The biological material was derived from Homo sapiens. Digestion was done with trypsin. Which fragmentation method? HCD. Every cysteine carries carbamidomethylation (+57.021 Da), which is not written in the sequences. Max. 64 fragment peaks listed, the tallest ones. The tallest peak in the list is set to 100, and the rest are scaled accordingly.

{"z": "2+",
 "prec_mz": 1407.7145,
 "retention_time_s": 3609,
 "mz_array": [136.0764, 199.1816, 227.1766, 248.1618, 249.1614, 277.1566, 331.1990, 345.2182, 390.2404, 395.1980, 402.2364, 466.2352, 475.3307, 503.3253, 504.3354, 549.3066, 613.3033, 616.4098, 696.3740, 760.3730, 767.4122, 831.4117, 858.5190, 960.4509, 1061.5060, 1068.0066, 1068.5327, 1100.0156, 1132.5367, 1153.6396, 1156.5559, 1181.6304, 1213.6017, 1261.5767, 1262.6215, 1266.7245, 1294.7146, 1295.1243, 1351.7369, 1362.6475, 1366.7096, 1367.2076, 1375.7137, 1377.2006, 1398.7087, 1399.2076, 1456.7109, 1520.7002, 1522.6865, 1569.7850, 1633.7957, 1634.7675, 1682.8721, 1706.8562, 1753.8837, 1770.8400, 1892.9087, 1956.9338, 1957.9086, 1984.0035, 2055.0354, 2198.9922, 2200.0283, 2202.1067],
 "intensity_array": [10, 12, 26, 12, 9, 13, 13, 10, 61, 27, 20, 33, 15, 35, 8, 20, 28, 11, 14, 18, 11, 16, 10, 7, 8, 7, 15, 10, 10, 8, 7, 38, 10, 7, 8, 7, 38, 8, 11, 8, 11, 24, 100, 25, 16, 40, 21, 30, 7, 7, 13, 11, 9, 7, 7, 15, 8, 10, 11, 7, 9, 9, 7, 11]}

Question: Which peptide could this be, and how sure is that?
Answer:
1. ILYLINQGEHLGTTEATEAFFAM[Oxidation]TK (secure)

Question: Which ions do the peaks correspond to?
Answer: 136.0764: Imm-Y, 199.1816: a(2), 227.1766: b(2), 248.1618: y(2), 249.1614: int. LY-CO, 277.1566: int. LY, 331.1990: y(3)-CH4SO, 390.2404: b(3), 395.1980: y(3), 402.2364: y(4)-CH4SO, 466.2352: y(4), 475.3307: a(4), 503.3253: b(4), 549.3066: y(5)-CH4SO, 613.3033: y(5), 616.4098: b(5), 696.3740: y(6)-CH4SO, 760.3730: y(6), 767.4122: y(7)-CH4SO, 831.4117: y(7), 858.5190: b(7), 960.4509: y(8), 1061.5060: y(9), 1068.0066: y(20)-CH4SO^2, 1100.0156: y(20)^2, 1132.5367: y(10), 1153.6396: a(10), 1156.5559: y(21)^2, 1181.6304: b(10), 1261.5767: y(11), 1266.7245: a(11), 1294.7146: b(11), 1351.7369: b(12), 1362.6475: y(12), 1375.7137: p-CH4SO^2, 1398.7087: p-H2O^2, 1399.2076: p-NH3^2, 1456.7109: y(14)-CH4SO, 1520.7002: y(14), 1569.7850: y(15)-CH4SO, 1633.7957: y(15), 1682.8721: b(15), 1706.8562: y(16)-CH4SO, 1753.8837: b(16), 1770.8400: y(16), 1892.9087: y(18)-CH4SO, 1956.9338: y(18), 1984.0035: b(18), 2055.0354: b(19), 2198.9922: y(20), 2202.1067: b(20)

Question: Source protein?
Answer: Coatomer subunit gamma-1 (COPG1, Q9Y678), residues 51 to 75.

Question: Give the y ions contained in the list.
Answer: y2, y3, y4, y5, y6, y7, y8, y9, y10, y11, y12, y14, y15, y16, y18, y20 and y21.

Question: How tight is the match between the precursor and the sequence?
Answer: m/z (calc) = 1407.7046; error = +7.1 ppm.